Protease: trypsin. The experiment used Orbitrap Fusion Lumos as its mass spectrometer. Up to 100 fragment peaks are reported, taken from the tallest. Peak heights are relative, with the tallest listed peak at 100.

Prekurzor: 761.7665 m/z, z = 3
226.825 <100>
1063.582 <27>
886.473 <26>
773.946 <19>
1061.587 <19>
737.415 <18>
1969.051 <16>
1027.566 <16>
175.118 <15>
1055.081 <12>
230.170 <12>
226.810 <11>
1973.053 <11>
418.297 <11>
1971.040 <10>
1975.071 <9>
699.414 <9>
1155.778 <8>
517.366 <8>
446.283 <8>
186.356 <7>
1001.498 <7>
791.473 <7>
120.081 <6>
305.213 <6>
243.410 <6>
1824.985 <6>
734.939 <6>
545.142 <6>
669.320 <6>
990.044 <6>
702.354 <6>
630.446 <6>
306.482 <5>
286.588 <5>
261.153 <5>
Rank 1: (tmtpro)-GIFDIK(tmtpro)DAINQVADR
Probability: 90%
Modified residues: a TMTpro tag on the N-terminus and a TMTpro tag on K6
Molecular formula: C89[13C]14H169N23[15N]4O30
Theoretical neutral mass: 2282.2880 Da
Precursor error: -4.5 ppm
Share of listed intensity explained: 30%
Precursor neutral mass: 2282.278 Da
Ion assignments: 120.081 imm(F), 175.118 y1, 305.213 tag ion, 699.414 b7^2, 702.354 y6, 734.939 b8^2, 737.415 b4, 773.946 y11^2, 791.473 b9^2, 886.473 y8, 1001.498 y9, 1055.081 b14^2